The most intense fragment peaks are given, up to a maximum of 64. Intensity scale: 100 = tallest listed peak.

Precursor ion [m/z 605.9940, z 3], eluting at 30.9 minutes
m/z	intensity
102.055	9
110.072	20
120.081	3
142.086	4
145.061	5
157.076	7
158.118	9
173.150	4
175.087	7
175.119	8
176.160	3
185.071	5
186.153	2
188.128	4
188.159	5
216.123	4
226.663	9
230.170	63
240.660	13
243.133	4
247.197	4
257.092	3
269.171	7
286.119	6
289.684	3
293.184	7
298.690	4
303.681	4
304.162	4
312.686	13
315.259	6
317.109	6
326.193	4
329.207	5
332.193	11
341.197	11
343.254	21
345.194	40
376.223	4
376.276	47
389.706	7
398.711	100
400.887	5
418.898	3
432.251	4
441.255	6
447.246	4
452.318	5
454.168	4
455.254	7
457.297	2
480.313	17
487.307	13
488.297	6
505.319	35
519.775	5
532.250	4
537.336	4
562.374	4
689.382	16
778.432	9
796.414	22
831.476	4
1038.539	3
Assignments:
b6^2	398.711
intact tag	230.170
y1	376.276
y3-H2O^2	345.194
y2	505.319
b6	796.414
b1	343.254
imm. H	110.072
b2	480.313
y3-H2O	689.382
b2^2	240.660
b4^2	312.686
y2-H2O	487.307
b5-H2O^2	332.193
b5^2	341.197
y4	778.432
imm. E	102.055
b7^2	455.254
b6-H2O^2	389.706
b3^2	269.171
y2-NH3	488.297
a1	315.259
internal GSGD	317.109
a2	452.318
internal GS	145.061
b8^2	519.775
b3	537.336
b4-H2O^2	303.681
internal LE	243.133
b8	1038.539
Match: (+229.16)-LHGSGDLEAW(+15.99)EK(+229.16)
Chance of being right: 75%
Could also be: none of these, probability 25%
Measured neutral mass: 1814.960 Da

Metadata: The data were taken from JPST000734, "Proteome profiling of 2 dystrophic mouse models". The sample was prepared from Mus musculus. Sample details: strain: C57BL/6 background; material: tibialis anterior muscle; health: mixed: healthy and Duchenne muscular dystrophy models; multiplexed genotypes: wild type, mdx, mdx52 (3 mice each); fraction: IEF fraction 68. Cleaved with trypsin. Peptides were fragmented with HCD and the spectra were recorded on Q Exactive.